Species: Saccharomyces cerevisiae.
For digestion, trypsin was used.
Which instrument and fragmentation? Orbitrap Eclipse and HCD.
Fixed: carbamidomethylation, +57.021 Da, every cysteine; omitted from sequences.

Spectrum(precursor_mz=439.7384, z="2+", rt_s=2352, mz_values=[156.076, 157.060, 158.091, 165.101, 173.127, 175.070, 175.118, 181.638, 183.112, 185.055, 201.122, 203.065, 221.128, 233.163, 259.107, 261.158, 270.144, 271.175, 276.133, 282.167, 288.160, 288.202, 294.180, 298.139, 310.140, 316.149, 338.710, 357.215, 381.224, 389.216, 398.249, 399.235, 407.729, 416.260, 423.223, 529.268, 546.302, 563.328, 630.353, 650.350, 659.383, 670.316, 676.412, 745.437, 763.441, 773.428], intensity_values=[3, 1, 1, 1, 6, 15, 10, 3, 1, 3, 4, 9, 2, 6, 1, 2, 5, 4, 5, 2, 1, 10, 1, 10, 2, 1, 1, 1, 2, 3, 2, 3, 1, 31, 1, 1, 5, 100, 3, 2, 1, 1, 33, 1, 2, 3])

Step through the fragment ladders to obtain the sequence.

Precursor m/z = 439.7384, charge = 2+, neutral mass = 877.462 Da.

Starting from water plus a proton (19.018), the y series reads from the C-terminus:
y1 175.118: +156.100 = R
y2 288.202: +113.084 = L/I
y3 416.260: +128.058 = Q
y4 563.328: +147.068 = F
y5 676.412: +113.084 = L/I
y6 763.441: +87.029 = S
What is left from the last y ion to MH+: 115.03 = D

Start at 1.007 (a proton) and follow the b series from the N-terminus:
b2 203.065: +202.058 = a gap that could be A + M, or D + S
b3 316.149: +113.084 = L/I

Assigned peptide DSLFQIR, theoretical mass 877.466 Da. The steps do not tell L from I, so the letters chosen there are not shown by the ladders.

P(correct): 99%
Fragment assignments: 175.12 [y1], 288.20 [y2], 416.26 [y3], 563.33 [y4], 282.17 [y4²⁺], 676.41 [y5], 338.71 [y5²⁺], 763.44 [y6], 203.07 [b2], 316.15 [b3], 158.09 [y1-NH3], 271.18 [y2-NH3], 398.25 [y3-H2O], 399.24 [y3-NH3], 546.30 [y4-NH3], 659.38 [y5-NH3], 745.44 [y6-H2O], 185.06 [b2-H2O], 298.14 [b3-H2O], 175.07 [a2], 173.13 [internal-SL-CO], 183.11 [internal-SL-H2O], 201.12 [internal-SL], 233.16 [internal-LF-CO], 261.16 [internal-LF], 276.13 [internal-FQ], 389.22 [internal-LFQ]